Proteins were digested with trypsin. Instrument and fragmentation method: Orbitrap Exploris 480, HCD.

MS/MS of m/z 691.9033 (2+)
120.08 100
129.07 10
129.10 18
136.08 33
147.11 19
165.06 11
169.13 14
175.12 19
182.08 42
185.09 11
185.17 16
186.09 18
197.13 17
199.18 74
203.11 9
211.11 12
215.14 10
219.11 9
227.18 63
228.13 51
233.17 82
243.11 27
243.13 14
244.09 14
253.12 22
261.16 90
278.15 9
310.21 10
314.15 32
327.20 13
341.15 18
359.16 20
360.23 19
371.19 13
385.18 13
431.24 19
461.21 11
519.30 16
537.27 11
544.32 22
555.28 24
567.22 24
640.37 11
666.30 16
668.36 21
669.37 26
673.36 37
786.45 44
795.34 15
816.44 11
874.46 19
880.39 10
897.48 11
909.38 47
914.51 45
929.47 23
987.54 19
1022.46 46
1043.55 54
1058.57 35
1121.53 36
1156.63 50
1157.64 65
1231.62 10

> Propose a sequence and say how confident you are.
LLLEQLEIQQR
Probability: 0.99
Lower-ranked matches: none found

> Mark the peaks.
175.12 -> y1 | 199.18 -> a2 | 227.18 -> b2 | 371.19 -> int. LEQ | 431.24 -> y3 | 544.32 -> y4 | 673.36 -> y5 | 786.45 -> y6 | 897.48 -> y7-NH3 | 914.51 -> y7 | 1043.55 -> y8 | 1156.63 -> y9
Probable second peptide in the scan: VQVALEELQDLK (2+, m/z 692.89): 147.11 -> y1 | 228.13 -> b2 | 327.20 -> b3 | 640.37 -> b6 | 874.46 -> y7 | 987.54 -> y8 | 1058.57 -> y9 | 1157.64 -> y10